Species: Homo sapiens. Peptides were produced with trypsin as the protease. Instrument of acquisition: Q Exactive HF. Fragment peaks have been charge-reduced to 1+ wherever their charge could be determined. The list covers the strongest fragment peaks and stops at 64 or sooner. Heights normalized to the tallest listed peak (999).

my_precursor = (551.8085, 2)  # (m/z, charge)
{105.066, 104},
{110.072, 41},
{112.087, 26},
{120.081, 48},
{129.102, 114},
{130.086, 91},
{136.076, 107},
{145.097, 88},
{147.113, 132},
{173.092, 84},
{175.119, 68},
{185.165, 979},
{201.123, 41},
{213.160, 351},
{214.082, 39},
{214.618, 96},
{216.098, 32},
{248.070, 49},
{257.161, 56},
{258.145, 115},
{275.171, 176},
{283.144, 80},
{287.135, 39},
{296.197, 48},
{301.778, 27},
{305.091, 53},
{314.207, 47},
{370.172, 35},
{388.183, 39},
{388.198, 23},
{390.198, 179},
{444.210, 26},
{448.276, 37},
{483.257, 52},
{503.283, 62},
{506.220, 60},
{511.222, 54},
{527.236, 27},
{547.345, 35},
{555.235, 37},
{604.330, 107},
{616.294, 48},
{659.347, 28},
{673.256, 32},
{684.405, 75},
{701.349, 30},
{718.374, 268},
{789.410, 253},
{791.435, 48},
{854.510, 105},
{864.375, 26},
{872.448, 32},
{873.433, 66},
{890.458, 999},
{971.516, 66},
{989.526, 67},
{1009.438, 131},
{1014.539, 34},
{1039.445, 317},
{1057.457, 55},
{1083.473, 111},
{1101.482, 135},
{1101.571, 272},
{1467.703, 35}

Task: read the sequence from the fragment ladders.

The precursor at m/z 551.8085, charge 2+, has a neutral mass of 1101.602 Da.

y ladder as read from the C-terminus, with water plus a proton (19.018) as the base:
y1 147.113: +128.095 = K
y2 275.171: +128.058 = Q
y3 390.198: +115.027 = D
y4 503.283: +113.085 = L/I
y5 604.330: +101.047 = T
y6 718.374: +114.044 = N
y7 789.410: +71.036 = A
y8 890.458: +101.048 = T
y9 989.526: +99.068 = V
From the last y ion up to MH+: 113.08 = L/I

b ions: N-terminus first, starting mass one proton (1.007):
b2 213.160: +212.153 = a gap that fits L/I + V (order open)
b3 314.207: +101.047 = T

We match the spectrum to LVTANTIDQK, calculated mass 1101.603 Da. The masses do not tell L from I, so that choice is not read from the ladders.

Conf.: 99%
What each peak is: 147.113 -> y(1) +K, 275.171 -> y(2) +Q, 390.198 -> y(3) +D, 503.283 -> y(4) +I, 604.330 -> y(5) +T, 718.374 -> y(6) +N, 789.410 -> y(7) +A, 890.458 -> y(8) +T, 989.526 -> y(9) +V, 213.160 -> b(2) +LV, 314.207 -> b(3) +T, 129.102 -> y(1)-H2O, 130.086 -> y(1)-NH3, 257.161 -> y(2)-H2O, 258.145 -> y(2)-NH3, 701.349 -> y(6)-NH3, 872.448 -> y(8)-H2O, 873.433 -> y(8)-NH3, 971.516 -> y(9)-H2O, 296.197 -> b(3)-H2O, 185.165 -> a(2), 145.097 -> internal-TA-CO, 173.092 -> internal-TA, 201.123 -> internal-VT, 216.098 -> internal-NT, 287.135 -> internal-TAN, 388.183 -> internal-TANT, 444.210 -> internal-NTID